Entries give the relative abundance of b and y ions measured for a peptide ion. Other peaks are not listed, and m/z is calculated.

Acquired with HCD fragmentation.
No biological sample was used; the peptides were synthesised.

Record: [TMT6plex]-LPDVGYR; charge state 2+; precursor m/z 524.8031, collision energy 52
175.119 100 y1
338.182 8 y2
343.254 71 b1
395.204 11 y3
440.307 2 b2
494.272 67 y4
555.334 49 b3
609.299 3 y5
654.402 3 b4
706.352 6 y6
711.424 3 b5

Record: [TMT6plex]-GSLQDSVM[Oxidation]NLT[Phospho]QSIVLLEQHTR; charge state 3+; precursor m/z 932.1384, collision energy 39
175.119 35 y1
276.167 17 y2
287.192 8 b1
374.224 18 b2
413.226 22 y3
448.751 5 y7^2+
487.308 37 b3
541.284 52 y4
615.366 44 b4
670.327 55 y5
730.393 100 b5
783.411 50 y6
817.425 85 b6
896.495 77 y7
916.494 80 b7
995.563 79 y8
1063.529 19 b8
1108.647 40 y9
1177.572 17 b9
1195.679 40 y10
1290.656 9 b10
1323.738 15 y11

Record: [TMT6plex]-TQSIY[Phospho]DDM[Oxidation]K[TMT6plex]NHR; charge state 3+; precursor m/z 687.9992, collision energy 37
175.119 100 y1
312.178 22 y2
331.218 23 b1
392.243 17 y4^2+
426.221 13 y3
459.276 28 b2
465.761 43 y5^2+
523.274 34 y6^2+
546.308 17 b3
659.393 19 b4
875.910 8 b10^2+
902.422 6 b5
944.439 12 b11^2+
1017.449 26 b6
1132.476 31 b7

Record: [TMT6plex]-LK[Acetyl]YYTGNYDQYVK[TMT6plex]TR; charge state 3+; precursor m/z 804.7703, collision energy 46
175.119 34 y1
257.184 3 b2^2+
276.167 10 y2
338.715 1 b3^2+
343.254 60 b1
366.750 2 y4^2+
448.282 2 y5^2+
470.771 2 b5^2+
512.311 5 y6^2+
513.360 100 b2
633.424 5 y3
676.423 38 b3
732.493 5 y4
839.486 12 b4
895.556 4 y5
940.534 5 b5
997.556 4 b6
1023.615 8 y6
1111.599 4 b7
1138.642 2 y7

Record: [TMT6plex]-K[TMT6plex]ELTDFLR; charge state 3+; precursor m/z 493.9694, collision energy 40
175.119 45 y1
288.203 3 y2
294.218 3 b1^2+
358.739 17 b2^2+
415.281 7 b3^2+
435.271 37 y3
465.805 6 b4^2+
523.318 100 b5^2+
550.298 3 y4
596.853 10 b6^2+
651.346 6 y5
653.395 3 b7^2+
764.430 7 y6
893.473 5 y7
1045.629 4 b5

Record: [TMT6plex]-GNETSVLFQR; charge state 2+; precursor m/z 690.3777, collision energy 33
175.119 100 y1
287.192 21 b1
303.178 13 y2
401.235 16 b2
450.246 11 y3
530.277 30 b3
563.330 9 y4
631.325 11 b4
662.398 5 y5
718.357 26 b5
749.430 7 y6
817.425 39 b6
850.478 13 y7
930.509 32 b7
979.521 3 y8
1077.578 11 b8
1093.564 3 y9
1205.636 8 b9

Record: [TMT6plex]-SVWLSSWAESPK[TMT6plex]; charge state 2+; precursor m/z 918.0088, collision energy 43
317.202 100 b1
376.276 44 y1
416.271 82 b2
473.328 82 y2
560.361 30 y3
602.350 54 b3
689.403 13 y4
715.434 30 b4
760.440 14 y5
802.466 18 b5
889.498 14 b6
946.520 6 y6
1033.552 5 y7
1075.577 3 b7
1120.584 7 y8
1146.615 5 b8
1275.657 6 b9

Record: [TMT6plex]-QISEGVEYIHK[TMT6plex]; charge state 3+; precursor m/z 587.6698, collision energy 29
257.171 57 y2^2+
313.713 19 y3^2+
358.229 4 b1
376.276 58 y1
395.245 25 y4^2+
459.766 12 y5^2+
513.335 100 y2
558.345 13 b3
626.419 28 y3
687.387 5 b4
693.367 14 b10^2+
744.409 27 b5
789.482 5 y4
843.477 24 b6
918.525 4 y5
972.520 66 b7
1135.583 38 b8
1248.667 26 b9

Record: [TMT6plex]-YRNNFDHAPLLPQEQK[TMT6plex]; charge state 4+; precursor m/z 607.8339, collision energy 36
376.276 38 y1
381.221 3 y4^2+
392.863 11 b7^3+
416.542 14 b8^3+
429.748 38 y5^2+
448.893 13 b9^3+
462.748 1 b5^2+
486.588 9 b10^3+
504.334 31 y2
520.262 56 b6^2+
549.335 1 b2
588.791 59 b7^2+
591.358 5 y8^2+
599.320 35 b13^3+
624.310 100 b8^2+
633.377 50 y3
663.378 1 b3
672.836 29 b9^2+
679.367 1 y15^3+
729.378 49 b10^2+
761.435 16 y4
777.421 3 b4
785.920 18 b11^2+
826.454 2 y12^2+
834.446 6 b12^2+
858.488 37 y5
883.475 3 y13^2+
971.572 2 y6
1039.516 13 b6
1176.575 4 b7
1247.612 8 b8

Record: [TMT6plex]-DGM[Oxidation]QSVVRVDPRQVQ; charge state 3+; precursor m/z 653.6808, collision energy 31
147.076 1 y1
345.197 1 b1
627.357 84 y5
666.843 100 b10^2+

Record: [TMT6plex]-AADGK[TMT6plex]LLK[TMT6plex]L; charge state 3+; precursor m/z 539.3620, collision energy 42
132.102 6 y1
301.207 18 b1
372.244 14 b2
451.279 9 b5^2+
487.271 86 b3
489.360 28 y2
507.821 18 b6^2+
564.363 9 b7^2+
565.407 100 y6^2+
602.444 13 y3
622.921 9 y7^2+
658.439 12 y8^2+
715.528 10 y4